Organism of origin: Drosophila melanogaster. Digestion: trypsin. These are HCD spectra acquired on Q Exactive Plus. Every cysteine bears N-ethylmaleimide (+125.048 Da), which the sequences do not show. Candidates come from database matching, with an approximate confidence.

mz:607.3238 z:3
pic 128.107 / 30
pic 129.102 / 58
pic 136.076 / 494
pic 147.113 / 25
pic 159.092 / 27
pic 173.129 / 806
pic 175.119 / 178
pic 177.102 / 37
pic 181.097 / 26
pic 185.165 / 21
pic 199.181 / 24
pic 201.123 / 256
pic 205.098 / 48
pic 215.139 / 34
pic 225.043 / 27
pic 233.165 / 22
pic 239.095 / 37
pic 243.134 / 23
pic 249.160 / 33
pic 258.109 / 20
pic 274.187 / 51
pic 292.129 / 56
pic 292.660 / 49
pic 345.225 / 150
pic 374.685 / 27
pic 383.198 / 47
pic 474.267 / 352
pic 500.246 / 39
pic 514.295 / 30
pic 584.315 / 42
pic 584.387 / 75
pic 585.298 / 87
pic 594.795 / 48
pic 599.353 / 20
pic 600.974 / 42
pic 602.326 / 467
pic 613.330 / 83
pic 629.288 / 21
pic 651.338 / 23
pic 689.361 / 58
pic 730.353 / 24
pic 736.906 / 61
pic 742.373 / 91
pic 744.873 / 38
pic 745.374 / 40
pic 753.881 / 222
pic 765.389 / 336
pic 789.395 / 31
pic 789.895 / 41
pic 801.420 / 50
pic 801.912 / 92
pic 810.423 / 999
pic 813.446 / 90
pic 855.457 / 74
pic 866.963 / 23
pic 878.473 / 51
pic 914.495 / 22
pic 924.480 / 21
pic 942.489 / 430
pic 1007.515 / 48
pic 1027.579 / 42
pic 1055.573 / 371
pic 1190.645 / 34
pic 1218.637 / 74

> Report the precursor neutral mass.
Result 1818.950 Da; calc: (m/z − 1.00728) × 3.

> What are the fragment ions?
175.119 y1, 274.187 y2, 345.225 y3, 474.267 y4, 602.326 y5, 765.389 y6, 383.198 y6^2+, 878.473 y7, 1007.515 y8, 689.361 y11^2+, 753.881 y12^2+, 810.423 y13^2+, 866.963 y14^2+, 201.123 b2, 599.353 b5, 813.446 b7, 942.489 b8, 1055.573 b9, 1218.637 b10, 584.315 y5-H2O, 585.298 y5-NH3, 292.660 y5-H2O^2+, 374.685 y6-NH3^2+, 744.873 y12-H2O^2+, 745.374 y12-NH3^2+, 801.420 y13-H2O^2+, 801.912 y13-NH3^2+, 924.480 b8-H2O, 173.129 a2, 914.495 a8, 1027.579 a9, 1190.645 a10, 215.139 internal-IE-CO, 243.134 internal-IE, 258.109 internal-QE, 292.129 internal-YQ, 500.246 internal-ERVD, 136.076 imm(Y)

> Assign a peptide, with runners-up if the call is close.
SLIERVDELYQEAVR - secure